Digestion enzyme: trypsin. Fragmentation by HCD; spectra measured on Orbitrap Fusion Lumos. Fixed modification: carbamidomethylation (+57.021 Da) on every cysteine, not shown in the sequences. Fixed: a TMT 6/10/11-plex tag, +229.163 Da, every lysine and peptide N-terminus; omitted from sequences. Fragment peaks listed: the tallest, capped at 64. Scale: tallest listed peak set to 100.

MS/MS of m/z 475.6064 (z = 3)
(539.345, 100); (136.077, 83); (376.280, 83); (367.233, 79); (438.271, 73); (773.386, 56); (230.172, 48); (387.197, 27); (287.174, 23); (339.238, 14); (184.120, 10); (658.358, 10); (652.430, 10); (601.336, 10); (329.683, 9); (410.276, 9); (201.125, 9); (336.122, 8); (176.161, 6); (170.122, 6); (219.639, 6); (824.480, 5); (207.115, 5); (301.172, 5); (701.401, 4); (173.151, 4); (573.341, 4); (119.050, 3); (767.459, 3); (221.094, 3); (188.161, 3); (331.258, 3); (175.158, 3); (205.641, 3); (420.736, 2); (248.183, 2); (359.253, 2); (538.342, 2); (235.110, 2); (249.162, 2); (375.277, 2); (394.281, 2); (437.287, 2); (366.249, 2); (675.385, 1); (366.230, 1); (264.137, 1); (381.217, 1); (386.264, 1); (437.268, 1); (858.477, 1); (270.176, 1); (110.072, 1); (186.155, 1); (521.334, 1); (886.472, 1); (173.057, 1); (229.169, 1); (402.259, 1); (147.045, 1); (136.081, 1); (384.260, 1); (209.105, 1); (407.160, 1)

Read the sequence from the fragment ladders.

Converting the precursor at m/z 475.6064 (3+) to neutral mass gives 1423.797 Da.

The y ladder begins at 19.018 (water plus a proton) and is read from the C-terminus:
y1 376.280: +357.262 = K(+229.16)
y2 539.345: +163.065 = Y
y3 652.430: +113.085 = L/I
y4 767.459: +115.029 = D
y5 824.480: +57.021 = G
MH+ - last y ion: 600.32 = an unassigned stretch

From a start of one proton (1.007), the b ions read from the N-terminal end:
b1 367.233: +366.226 = H with the terminal +229.16
b2 438.271: +71.038 = A
b3 601.336: +163.065 = Y
b4 658.358: +57.022 = G
b5 773.386: +115.028 = D
b6 886.472: +113.086 = L/I
Final b -> MH+ less water: 520.32 = perhaps K(+229.16) + Y (order unknown)

The match is the peptide HAYGDIYK. Its calculated mass is 1423.787 Da. Note that the steps do not separate L from I.

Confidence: 99%
Peak labels: Imm-H (110.072); Imm-Y (136.077); GD internal (173.057); b1++ (184.120); AY-CO internal (207.115); b2++ (219.639); YG internal (221.094); whole tag (230.172); AY internal (235.110); y2++ (270.176); b3++ (301.172); b4++ (329.683); YGD internal (336.122); a1 (339.238); y1-NH3 (359.253); b1 (367.233); y1 (376.280); b5++ (387.197); AYGD internal (407.160); a2 (410.276); b2 (438.271); y2-H2O (521.334); y2 (539.345); a3 (573.341); b3 (601.336); y3 (652.430); b4 (658.358); y4 (767.459); b5 (773.386); y5 (824.480); a6 (858.477); b6 (886.472)